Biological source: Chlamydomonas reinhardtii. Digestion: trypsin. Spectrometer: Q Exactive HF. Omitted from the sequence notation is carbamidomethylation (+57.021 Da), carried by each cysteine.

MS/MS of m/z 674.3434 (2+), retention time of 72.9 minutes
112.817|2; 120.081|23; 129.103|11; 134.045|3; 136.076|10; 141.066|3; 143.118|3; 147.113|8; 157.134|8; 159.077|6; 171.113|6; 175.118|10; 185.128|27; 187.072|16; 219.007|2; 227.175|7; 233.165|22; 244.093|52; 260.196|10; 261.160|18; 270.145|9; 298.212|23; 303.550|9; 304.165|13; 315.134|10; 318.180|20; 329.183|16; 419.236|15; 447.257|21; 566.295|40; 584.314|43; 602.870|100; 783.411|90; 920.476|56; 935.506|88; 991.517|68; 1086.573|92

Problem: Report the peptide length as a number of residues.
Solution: 13 residues in total.

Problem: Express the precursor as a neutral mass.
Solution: (m/z − 1.00728) × 2 = 1346.672 Da.

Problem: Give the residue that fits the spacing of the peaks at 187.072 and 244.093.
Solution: Delta = 57.021; match: glycine (G) (residue mass 57.021).

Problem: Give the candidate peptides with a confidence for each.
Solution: DAGLASMEEAILK (prob. 99%)

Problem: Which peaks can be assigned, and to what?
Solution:
ion	m/z
y9	991.517
y8	920.476
b3	244.093
internal AIL	298.212
b2	187.072
internal GLAS	329.183
y1-H2O	129.103
y2	260.196
y1	147.113
a2	159.077

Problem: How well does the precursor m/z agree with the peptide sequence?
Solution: m/z calculated: 674.3449. Resulting error: -2.2 ppm.

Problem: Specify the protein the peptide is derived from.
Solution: Serine/threonine-protein kinase stt7, chloroplastic (STT7, Q84V18), residues 528 to 540; the same sequence is also encoded elsewhere (other genes: 1).

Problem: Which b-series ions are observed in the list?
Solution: b2 and b3.